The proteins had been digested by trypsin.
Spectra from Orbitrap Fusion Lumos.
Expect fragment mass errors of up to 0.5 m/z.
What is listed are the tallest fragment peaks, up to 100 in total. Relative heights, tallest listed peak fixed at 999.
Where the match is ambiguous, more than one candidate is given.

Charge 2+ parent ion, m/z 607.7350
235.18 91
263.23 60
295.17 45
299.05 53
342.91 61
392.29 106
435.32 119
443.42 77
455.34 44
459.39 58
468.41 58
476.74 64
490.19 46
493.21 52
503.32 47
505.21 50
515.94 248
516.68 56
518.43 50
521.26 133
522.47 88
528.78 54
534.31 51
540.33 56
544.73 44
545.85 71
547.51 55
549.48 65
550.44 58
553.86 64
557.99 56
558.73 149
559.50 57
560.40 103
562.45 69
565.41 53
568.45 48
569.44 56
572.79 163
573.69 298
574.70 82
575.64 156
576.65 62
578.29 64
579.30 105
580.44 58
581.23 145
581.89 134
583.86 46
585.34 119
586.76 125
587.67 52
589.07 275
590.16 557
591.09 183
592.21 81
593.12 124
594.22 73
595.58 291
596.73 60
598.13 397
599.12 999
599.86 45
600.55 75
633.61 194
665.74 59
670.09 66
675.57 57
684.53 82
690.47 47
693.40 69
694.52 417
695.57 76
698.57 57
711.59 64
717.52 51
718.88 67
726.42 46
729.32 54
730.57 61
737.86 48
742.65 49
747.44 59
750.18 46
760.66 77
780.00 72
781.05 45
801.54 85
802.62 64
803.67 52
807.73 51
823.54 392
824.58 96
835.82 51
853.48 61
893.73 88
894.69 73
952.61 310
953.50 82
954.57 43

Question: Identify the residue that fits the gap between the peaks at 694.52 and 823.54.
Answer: Observed 129.02, residue mass 129.04, matched to glutamate (E).

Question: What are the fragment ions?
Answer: 599.12 -> prec-H2O++, 694.52 -> y6, 823.54 -> y7, 952.61 -> y8, 521.26 -> b4, 392.29 -> b3, 560.40 -> b5-H2O, 824.58 -> y7 M+1, 235.18 -> a2, 953.50 -> y8 M+1, 695.57 -> y6 M+1, 578.29 -> b5, 263.23 -> b2, 503.32 -> b4-H2O

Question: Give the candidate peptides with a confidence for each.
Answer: M[+15.9949]DEEGFDAER, probability 98%

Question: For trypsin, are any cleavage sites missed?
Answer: Zero.